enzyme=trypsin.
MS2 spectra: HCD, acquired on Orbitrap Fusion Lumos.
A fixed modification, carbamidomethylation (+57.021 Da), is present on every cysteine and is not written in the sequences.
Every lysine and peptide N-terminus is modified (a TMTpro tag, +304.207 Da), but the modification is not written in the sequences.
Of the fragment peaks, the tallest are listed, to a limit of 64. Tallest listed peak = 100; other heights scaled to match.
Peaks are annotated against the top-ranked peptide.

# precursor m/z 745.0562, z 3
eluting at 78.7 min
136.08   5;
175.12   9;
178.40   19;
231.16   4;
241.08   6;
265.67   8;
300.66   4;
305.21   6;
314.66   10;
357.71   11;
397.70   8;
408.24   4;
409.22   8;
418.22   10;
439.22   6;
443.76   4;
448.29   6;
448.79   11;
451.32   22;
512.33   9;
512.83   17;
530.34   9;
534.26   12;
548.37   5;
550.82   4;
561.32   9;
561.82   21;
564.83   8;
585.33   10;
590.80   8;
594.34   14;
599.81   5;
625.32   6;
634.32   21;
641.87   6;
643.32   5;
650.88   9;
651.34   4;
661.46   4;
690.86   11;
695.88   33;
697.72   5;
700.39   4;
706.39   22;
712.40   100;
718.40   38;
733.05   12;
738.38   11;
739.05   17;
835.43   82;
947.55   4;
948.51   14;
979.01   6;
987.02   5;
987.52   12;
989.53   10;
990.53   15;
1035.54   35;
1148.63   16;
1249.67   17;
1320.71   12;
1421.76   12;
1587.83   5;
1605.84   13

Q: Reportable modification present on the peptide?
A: Affirmative: phosphorylation on S2.

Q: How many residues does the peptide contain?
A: It contains 17 residues.

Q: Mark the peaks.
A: 136.08 is imm. Y | 175.12 is y1 | 231.16 is b1²⁺ | 265.67 is b2-H3PO4²⁺ | 305.21 is intact tag | 314.66 is b2²⁺ | 357.71 is b4-H3PO4²⁺ | 397.70 is b4-H2O²⁺ | 408.24 is b5-H3PO4²⁺ | 409.22 is y3 | 418.22 is y7²⁺ | 443.76 is b6-H3PO4²⁺ | 530.34 is b2-H3PO4 | 534.26 is b7-H2O²⁺ | 550.82 is b8-H3PO4²⁺ | 590.80 is b8-H2O²⁺ | 594.34 is b9-H3PO4²⁺ | 599.81 is b8²⁺ | 634.32 is y5-NH3 | 643.32 is b9²⁺ | 650.88 is b10-H3PO4²⁺ | 651.34 is y5 | 690.86 is b10-H2O²⁺ | 712.40 is precursor-H3PO4³⁺ | 738.38 is y6 | 739.05 is precursor-H2O³⁺ | 835.43 is y7 | 948.51 is y8 | 1035.54 is y9 | 1148.63 is y10 | 1249.67 is y11 | 1320.71 is y12 | 1421.76 is y13 | 1587.83 is y15-H2O | 1605.84 is y15

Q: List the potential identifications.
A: RS(+79.97)PSTATLSLPSLEAYR (98%)

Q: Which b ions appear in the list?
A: b1, b2, b8 and b9.

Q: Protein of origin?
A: Nuclear factor of activated T-cells, cytoplasmic 1 (NFATC1, O95644), residues 150 to 166.